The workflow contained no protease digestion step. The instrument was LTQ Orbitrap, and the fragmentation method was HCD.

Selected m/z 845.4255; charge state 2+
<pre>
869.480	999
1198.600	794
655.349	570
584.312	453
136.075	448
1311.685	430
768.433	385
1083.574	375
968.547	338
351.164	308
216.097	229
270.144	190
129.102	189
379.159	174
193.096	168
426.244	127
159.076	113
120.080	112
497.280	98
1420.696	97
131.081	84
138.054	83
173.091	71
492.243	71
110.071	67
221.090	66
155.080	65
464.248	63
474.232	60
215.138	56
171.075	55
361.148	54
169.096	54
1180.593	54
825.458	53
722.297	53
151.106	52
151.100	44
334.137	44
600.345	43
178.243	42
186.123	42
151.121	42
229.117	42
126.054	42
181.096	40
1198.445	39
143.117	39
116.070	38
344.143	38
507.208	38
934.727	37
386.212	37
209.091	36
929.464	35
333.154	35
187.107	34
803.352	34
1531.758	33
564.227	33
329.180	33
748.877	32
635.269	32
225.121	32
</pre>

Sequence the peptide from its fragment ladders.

The precursor ion at m/z 845.4255 carries charge 2+, so its neutral mass is 1688.836 Da.

The y series goes from the C-terminus, and its starting value is water plus a proton (19.018):
y1 116.070: +97.052 = P
y2 173.091: +57.021 = G
y3 270.144: +97.053 = P
y4 426.244: +156.100 = R
y5 497.280: +71.036 = A
y6 584.312: +87.032 = S
y7 655.349: +71.037 = A
y8 768.433: +113.084 = L/I
y9 869.480: +101.047 = T
y10 968.547: +99.067 = V
y11 1083.574: +115.027 = D
y12 1198.600: +115.026 = D
y13 1311.685: +113.085 = L/I
y15 1531.758: +220.073 = a gap (could be G + Y, in either order)
MH+ exceeds the last y ion by 158.09, corresponding to a gap (could be A + S, or G + T, in either order)

Take a proton (1.007) as the start and read the b series from the N-terminus:
b2 159.076: +158.069 = a gap (could be A + S, or G + T, in either order)
b3 216.097: +57.021 = G
b4 379.159: +163.062 = Y
b5 492.243: +113.084 = L/I
b7 722.297: +230.054 = possibly D + D
b(n) 1420.696: +698.399 = a stretch that the mass alone does not identify
Between the last b ion and the whole peptide (MH+ - H2O): 251.14 = a stretch that the mass alone does not identify

So far the sequence reads [158.069 Da]GYLDDVTLASARPGP, with masses in place of the unread parts. Leu and Ile weigh the same, so both are written L.

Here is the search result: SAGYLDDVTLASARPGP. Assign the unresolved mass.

158.069: SA, 158.069 by calculation
The peptide's calculated mass is 1688.837 Da.

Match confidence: 0.99
Labelled peaks:
116.07 y1
131.08 a2
136.08 Y immonium
155.08 y2-H2O
159.08 b2
173.09 y2
193.10 int GY-CO
215.14 int TL
216.10 b3
221.09 int GY
229.12 int LD
270.14 y3
344.14 int LDD
351.16 a4
361.15 b4-H2O
379.16 b4
386.21 int ASAR
426.24 y4
464.25 a5
474.23 b5-H2O
492.24 b5
497.28 y5
507.21 int YLDD
584.31 y6
655.35 y7
722.30 b7
768.43 y8
803.35 b8-H2O
869.48 y9
968.55 y10
1083.57 y11
1180.59 y12-H2O
1198.60 y12
1311.69 y13
1420.70 b14
1531.76 y15